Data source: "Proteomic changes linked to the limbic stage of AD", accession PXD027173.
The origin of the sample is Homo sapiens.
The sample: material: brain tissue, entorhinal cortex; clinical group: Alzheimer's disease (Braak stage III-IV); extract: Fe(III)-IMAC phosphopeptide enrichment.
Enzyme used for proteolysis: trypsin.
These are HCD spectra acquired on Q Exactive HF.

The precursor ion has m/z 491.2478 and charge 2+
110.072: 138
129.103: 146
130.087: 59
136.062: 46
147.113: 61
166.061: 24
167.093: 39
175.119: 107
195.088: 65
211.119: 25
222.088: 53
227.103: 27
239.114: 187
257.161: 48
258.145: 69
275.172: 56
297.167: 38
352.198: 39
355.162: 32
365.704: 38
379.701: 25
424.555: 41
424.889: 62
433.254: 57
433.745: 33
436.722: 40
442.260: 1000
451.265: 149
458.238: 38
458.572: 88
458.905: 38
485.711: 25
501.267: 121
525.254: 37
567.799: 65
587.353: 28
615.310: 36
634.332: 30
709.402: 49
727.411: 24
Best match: RAS(+79.97)ALIDR [likely, 70%]
Observed mass: 980.481 Da
Ion assignments:
175.119 y_1 +R
587.353 y_5
727.411 y_7-H3PO4
211.119 b_2-NH3
297.167 b_3-H3PO4
709.402 b_7-H3PO4
442.260 p-H3PO4^2+